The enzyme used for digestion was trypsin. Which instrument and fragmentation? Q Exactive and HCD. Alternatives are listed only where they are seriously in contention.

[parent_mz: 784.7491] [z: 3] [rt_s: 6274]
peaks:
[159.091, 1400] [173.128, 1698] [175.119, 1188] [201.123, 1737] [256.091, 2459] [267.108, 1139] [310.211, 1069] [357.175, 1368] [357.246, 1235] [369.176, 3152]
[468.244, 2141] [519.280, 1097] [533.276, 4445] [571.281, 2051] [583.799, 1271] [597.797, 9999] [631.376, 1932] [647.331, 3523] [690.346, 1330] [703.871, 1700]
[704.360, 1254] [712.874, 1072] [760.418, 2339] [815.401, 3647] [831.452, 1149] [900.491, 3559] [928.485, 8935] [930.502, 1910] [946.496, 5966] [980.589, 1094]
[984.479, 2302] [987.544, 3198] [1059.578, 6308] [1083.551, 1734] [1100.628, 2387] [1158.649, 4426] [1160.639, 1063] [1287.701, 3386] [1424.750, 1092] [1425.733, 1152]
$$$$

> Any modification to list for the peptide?
Nope.

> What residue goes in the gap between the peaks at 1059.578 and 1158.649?
With a residue mass of 99.068, valine (V) matches the gap of 99.071.

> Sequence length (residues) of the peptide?
The peptide is 19 residues long.

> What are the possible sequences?
ARDEVPFLHEVLWELETLR
Conf.: high

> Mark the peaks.
597.797 b10²⁺, 928.485 b8, 1059.578 y8, 946.496 y7, 533.276 b9²⁺, 1158.649 y9, 815.401 b7, 900.491 a8, 647.331 b11²⁺, 1287.701 y10, 760.418 y6, 571.281 b5, 631.376 y5, 703.871 b12²⁺, 159.091 imm(W), 704.360 y11-NH3²⁺, 175.119 y1, 267.108 int. HE, 1424.750 y11, 712.874 y11²⁺

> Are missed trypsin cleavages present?
It contains 1, located after R2.

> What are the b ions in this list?
b5, b7, b8, b9, b10, b11 and b12.